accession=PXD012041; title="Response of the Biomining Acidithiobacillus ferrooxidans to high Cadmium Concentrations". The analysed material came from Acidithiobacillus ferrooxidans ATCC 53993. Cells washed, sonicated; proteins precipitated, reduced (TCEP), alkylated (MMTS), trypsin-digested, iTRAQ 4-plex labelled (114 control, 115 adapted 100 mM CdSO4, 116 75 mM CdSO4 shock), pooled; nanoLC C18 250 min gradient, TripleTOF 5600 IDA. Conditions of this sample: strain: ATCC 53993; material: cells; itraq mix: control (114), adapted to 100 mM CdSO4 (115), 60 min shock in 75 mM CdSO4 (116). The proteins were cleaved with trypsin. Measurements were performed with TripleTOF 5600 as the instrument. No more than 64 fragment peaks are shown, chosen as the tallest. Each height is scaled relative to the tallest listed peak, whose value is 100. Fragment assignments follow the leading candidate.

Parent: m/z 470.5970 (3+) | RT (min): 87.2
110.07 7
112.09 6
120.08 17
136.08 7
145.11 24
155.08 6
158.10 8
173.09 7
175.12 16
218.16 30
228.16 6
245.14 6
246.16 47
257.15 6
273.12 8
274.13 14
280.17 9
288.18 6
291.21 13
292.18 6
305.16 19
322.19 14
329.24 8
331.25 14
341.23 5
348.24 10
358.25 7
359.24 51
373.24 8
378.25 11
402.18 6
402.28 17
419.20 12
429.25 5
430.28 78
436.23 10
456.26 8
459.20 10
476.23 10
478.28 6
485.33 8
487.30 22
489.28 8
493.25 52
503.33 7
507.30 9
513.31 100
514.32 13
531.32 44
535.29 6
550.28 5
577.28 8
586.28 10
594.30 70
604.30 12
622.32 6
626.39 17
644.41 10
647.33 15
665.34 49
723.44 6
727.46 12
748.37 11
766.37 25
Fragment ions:
112.09: R-NH3 immonium
120.08: F immonium
155.08: int. AT-H2O
158.10: y1-NH3
173.09: int. AT
175.12: y1
218.16: a1
246.16: b1
273.12: int. TGN
305.16: y2-NH3
322.19: y2
331.25: a2
341.23: b2-H2O
359.24: b2
402.28: a3
419.20: y3-NH3
430.28: b3
436.23: y3
476.23: y4-NH3
493.25: y4
503.33: a4
513.31: b4-H2O
531.32: b4
577.28: y5-NH3
594.30: y5
626.39: b5-H2O
644.41: b5
647.33: y6-H2O
665.34: y6
727.46: b6-H2O
748.37: y7-H2O
766.37: y7
Top candidate: (+144.10)-TLATLTATGNFR (very high)
Mods: an iTRAQ 4-plex tag on the N-terminus | Formula: C59[13C]3H104N17[15N]O19 | Calculated monoisotopic mass: 1408.7796 Da | Precursor error: -7.4 ppm | Share of listed intensity explained: 73% | Bond coverage: 11 of 11 | Protein: Acetylornithine aminotransferase (argD, A0A2W1K789) | Residues: 130-141 | Taxon: Acidithiobacillus ferrooxidans | Neutral mass: 1408.769 Da | Residues whose order the peaks leave open: none